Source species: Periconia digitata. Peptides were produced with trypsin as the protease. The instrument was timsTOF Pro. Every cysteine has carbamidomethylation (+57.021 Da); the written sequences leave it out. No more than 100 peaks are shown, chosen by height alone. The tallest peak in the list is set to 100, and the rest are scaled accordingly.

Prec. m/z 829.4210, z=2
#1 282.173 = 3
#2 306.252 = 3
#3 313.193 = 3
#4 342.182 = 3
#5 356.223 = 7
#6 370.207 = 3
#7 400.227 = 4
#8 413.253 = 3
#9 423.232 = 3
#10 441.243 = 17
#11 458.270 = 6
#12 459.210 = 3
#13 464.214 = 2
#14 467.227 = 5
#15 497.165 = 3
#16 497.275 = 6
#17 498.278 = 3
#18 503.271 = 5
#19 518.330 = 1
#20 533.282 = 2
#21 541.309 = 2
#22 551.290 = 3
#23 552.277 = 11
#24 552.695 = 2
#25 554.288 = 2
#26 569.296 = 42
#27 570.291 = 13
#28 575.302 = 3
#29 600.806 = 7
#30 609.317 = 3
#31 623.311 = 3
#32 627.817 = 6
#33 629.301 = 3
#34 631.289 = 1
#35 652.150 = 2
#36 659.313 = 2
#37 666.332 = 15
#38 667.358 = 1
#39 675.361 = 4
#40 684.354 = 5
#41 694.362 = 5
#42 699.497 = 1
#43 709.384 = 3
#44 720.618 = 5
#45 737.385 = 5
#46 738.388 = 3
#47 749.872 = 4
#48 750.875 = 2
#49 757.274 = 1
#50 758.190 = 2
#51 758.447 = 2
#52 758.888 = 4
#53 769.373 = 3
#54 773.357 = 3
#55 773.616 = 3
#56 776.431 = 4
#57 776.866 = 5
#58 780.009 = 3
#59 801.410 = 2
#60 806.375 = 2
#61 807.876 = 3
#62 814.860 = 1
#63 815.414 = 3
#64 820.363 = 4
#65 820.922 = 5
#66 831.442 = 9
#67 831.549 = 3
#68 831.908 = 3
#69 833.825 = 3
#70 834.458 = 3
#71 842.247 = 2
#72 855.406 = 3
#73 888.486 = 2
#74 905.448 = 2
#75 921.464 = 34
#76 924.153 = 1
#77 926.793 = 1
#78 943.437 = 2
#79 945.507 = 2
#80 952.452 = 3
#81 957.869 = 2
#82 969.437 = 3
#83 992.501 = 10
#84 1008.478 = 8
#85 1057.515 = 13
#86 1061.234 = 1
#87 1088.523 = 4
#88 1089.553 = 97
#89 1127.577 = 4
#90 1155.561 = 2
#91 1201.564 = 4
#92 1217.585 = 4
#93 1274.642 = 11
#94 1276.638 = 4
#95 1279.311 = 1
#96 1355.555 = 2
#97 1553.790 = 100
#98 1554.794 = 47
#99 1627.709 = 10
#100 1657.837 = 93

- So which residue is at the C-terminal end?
  K (lysine).

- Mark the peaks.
  503.271 y5
666.332 y6
1089.553 y11
1217.585 y12
609.317 y12 2+
1274.642 y13
694.362 y14 2+
441.243 b5
569.296 b6
737.385 b8
834.458 b9
921.464 b10
992.501 b11
1155.561 b12
600.806 y12-NH3 2+
629.301 y13-NH3 2+
749.872 y15-NH3 2+
423.232 b5-H2O
551.290 b6-H2O
552.277 b6-NH3
541.309 a6
1127.577 a12
820.922 precursor-NH3 2+
1657.837 precursor
370.207 int AQLG
738.388 b8 M+1

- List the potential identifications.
  AAQLGQPAPSAYGAVEK, confident